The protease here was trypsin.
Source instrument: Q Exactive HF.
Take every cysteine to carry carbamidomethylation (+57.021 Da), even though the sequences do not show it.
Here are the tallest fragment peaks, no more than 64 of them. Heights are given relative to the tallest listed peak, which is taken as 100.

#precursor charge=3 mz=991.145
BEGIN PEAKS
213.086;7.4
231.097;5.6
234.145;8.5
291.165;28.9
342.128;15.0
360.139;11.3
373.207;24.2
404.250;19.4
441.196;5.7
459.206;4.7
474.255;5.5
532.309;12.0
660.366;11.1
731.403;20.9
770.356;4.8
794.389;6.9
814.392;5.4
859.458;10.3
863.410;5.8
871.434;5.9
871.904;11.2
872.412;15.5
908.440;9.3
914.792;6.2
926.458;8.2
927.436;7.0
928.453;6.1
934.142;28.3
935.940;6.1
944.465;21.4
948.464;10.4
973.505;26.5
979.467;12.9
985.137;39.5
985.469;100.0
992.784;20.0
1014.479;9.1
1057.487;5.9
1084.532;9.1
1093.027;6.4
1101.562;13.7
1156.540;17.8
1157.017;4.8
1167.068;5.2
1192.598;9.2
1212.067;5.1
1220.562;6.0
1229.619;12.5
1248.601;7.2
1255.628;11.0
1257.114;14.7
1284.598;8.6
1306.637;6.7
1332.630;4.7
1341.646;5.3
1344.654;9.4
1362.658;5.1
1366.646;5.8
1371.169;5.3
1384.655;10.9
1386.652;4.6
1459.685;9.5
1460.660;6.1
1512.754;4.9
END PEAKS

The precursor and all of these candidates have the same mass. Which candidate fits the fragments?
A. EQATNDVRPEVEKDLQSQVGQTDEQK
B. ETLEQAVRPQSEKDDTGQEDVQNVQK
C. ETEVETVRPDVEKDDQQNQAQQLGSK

C

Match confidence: secure, 99%
Peak annotations: 234.145 y2, 291.165 y3, 404.250 y4, 532.309 y5, 660.366 y6, 731.403 y7, 859.458 y8, 973.505 y9, 1101.562 y10, 1229.619 y11, 1344.654 y12, 1459.685 y13, 794.389 y14^2, 908.440 y16^2, 1014.479 y18^2, 1192.598 y21^2, 1257.114 y22^2, 1306.637 y23^2, 871.434 y23^3, 1371.169 y24^2, 231.097 b2, 360.139 b3, 459.206 b4, 944.465 b8, 1156.540 b10, 1384.655 b12, 1512.754 b13, 814.392 b14^2, 871.904 b15^2, 935.940 b16^2, 1220.562 b21^2, 1284.598 b22^2, 1084.532 y10-17, 1248.601 y22-17^2, 1362.658 y24-17^2, 213.086 b2-18, 342.128 b3-18, 441.196 b4-18, 770.356 b7-18, 926.458 b8-18, 927.436 b8-17, 1366.646 b12-18, 1332.630 b23-17^2, 985.137 p-18^3, 985.469 p-17^3, 872.412 b15^2+i